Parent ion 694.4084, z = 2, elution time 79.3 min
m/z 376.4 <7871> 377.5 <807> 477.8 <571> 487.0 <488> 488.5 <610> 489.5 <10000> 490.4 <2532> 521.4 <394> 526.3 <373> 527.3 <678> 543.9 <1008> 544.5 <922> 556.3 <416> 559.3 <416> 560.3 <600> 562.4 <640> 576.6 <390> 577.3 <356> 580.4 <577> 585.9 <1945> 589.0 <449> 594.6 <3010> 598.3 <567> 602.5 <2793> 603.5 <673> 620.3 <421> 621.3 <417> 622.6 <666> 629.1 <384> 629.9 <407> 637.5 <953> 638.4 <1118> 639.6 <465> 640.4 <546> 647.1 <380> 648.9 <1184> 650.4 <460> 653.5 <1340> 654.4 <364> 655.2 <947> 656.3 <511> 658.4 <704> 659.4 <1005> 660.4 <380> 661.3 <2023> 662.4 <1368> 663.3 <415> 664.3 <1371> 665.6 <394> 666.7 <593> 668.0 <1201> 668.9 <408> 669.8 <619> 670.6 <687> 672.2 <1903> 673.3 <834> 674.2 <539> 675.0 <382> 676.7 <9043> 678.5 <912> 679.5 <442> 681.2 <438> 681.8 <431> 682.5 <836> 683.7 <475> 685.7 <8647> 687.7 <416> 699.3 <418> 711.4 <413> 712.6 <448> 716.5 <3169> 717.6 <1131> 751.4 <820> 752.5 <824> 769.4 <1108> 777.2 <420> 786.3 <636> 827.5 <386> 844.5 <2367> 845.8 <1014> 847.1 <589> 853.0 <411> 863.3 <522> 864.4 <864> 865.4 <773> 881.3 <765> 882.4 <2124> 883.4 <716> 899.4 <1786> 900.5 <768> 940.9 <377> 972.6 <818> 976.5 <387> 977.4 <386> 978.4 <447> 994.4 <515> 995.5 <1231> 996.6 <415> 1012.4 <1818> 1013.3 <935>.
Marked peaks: 376.4 is y1, 489.5 is y2, 602.5 is y3, 716.5 is y4, 844.5 is y5, 972.6 is y6, 543.9 is y7(2+), 594.6 is y8(2+), 672.2 is b6, 786.3 is b7, 899.4 is b8, 1012.4 is b9, 526.3 is b5-H2O, 527.3 is b5-NH3, 655.2 is b6-NH3, 769.4 is b7-NH3, 882.4 is b8-NH3, 995.5 is b9-NH3, 685.7 is precursor-H2O(2+), 377.5 is y1 M+1, 490.4 is y2 M+1, 603.5 is y3 M+1, 656.3 is b6-NH3 M+1, 673.3 is b6 M+1, 717.6 is y4 M+1, 883.4 is b8-NH3 M+1, 900.5 is b8 M+1, 996.6 is b9-NH3 M+1, 1013.3 is b9 M+1
Putative peptide: LSTNQQNILK[TMT6plex]
Match probability: 0.99
PTMs: a TMT 6/10/11-plex tag on K10 | Formula: C57[13C]4H107N16[15N]O19 | Cleavages seen: 8 of 9 | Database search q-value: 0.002 | Protein's organism: Mus musculus | Observed mass: 1386.802 Da | Order not fixed by the main ion series: L1-S2

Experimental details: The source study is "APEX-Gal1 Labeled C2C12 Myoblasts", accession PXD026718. The sample under study is from Mus musculus. Conditions of this sample: strain: C2C12; material: myoblast cells; treatment: APEX-galectin-1 proximity labeling; extract: streptavidin enrichment of biotinylated proteins. Digest: trypsin. Acquisition details: instrument Orbitrap Fusion, fragmentation CID. Low-resolution MS/MS; allow 0.5 m/z on fragment masses.